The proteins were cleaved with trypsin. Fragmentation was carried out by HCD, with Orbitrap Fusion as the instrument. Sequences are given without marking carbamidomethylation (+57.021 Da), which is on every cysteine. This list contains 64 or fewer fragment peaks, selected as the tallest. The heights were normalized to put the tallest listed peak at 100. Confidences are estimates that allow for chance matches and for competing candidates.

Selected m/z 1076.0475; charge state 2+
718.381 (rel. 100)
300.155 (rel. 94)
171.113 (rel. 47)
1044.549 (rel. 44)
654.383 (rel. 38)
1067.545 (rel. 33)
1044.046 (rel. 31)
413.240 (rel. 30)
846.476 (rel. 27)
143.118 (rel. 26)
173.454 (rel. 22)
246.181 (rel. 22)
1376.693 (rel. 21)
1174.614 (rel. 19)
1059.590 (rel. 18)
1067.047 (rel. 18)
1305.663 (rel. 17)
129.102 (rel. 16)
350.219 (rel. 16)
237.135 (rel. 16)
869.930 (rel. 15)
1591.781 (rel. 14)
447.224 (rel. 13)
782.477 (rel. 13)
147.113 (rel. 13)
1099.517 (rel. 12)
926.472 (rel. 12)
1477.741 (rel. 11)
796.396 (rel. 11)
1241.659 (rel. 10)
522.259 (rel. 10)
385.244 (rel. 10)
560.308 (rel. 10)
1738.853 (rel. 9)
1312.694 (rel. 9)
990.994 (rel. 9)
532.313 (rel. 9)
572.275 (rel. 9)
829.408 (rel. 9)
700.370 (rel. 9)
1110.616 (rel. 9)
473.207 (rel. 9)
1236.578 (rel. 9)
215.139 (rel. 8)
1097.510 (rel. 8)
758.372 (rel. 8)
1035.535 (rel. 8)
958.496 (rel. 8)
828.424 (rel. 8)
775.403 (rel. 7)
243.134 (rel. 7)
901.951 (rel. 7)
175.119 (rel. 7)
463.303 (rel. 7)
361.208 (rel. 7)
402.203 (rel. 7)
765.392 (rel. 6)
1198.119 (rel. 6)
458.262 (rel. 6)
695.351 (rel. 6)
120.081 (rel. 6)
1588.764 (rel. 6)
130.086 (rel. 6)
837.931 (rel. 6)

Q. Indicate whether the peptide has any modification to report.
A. Yes. Mods: oxidation on M16.

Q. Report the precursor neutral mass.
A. 2150.080 Da, from (m/z − 1.00728) × 2.

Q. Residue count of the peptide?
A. Length: 19 residues.

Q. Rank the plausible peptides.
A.
* GIEIFNTAMDNVKPVM[Oxidation]EVK | confident, 99%

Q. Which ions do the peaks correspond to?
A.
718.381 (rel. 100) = y6
300.155 (rel. 94) = b3
171.113 (rel. 47) = b2
1044.549 (rel. 44) = p-CH4SO²⁺ iso1
654.383 (rel. 38) = y6-CH4SO
1067.545 (rel. 33) = p-H2O²⁺ iso1
1044.046 (rel. 31) = p-CH4SO²⁺
413.240 (rel. 30) = b4
846.476 (rel. 27) = y7
143.118 (rel. 26) = a2
173.454 (rel. 22) = ?
246.181 (rel. 22) = y2
1376.693 (rel. 21) = y12
1174.614 (rel. 19) = y10
1059.590 (rel. 18) = y9
1067.047 (rel. 18) = p-H2O²⁺
1305.663 (rel. 17) = y11
129.102 (rel. 16) = y1-H2O
350.219 (rel. 16) = ?
237.135 (rel. 16) = ?
869.930 (rel. 15) = y15²⁺
1591.781 (rel. 14) = y14
447.224 (rel. 13) = ?
782.477 (rel. 13) = y7-CH4SO
147.113 (rel. 13) = y1
1099.517 (rel. 12) = ?
926.472 (rel. 12) = y16²⁺
1477.741 (rel. 11) = y13
796.396 (rel. 11) = y14²⁺
1241.659 (rel. 10) = y11-CH4SO
522.259 (rel. 10) = y4
385.244 (rel. 10) = a4
560.308 (rel. 10) = b5
1738.853 (rel. 9) = y15
1312.694 (rel. 9) = y12-CH4SO
990.994 (rel. 9) = y17²⁺
532.313 (rel. 9) = a5
572.275 (rel. 9) = int(PVM[Oxidation]EV)
829.408 (rel. 9) = b8-NH3
700.370 (rel. 9) = y6-H2O
1110.616 (rel. 9) = y10-CH4SO
473.207 (rel. 9) = int(PVM[Oxidation]E)
1236.578 (rel. 9) = ?
215.139 (rel. 8) = int(IE-CO)
1097.510 (rel. 8) = ?
758.372 (rel. 8) = b7-NH3
1035.535 (rel. 8) = ?
958.496 (rel. 8) = ?
828.424 (rel. 8) = b8-H2O
775.403 (rel. 7) = b7
243.134 (rel. 7) = int(IE)
901.951 (rel. 7) = ?
175.119 (rel. 7) = ?
463.303 (rel. 7) = ?
361.208 (rel. 7) = ?
402.203 (rel. 7) = ?
765.392 (rel. 6) = ?
1198.119 (rel. 6) = ?
458.262 (rel. 6) = y4-CH4SO
695.351 (rel. 6) = ?
120.081 (rel. 6) = immonium F
1588.764 (rel. 6) = ?
130.086 (rel. 6) = y1-NH3
837.931 (rel. 6) = y15-CH4SO²⁺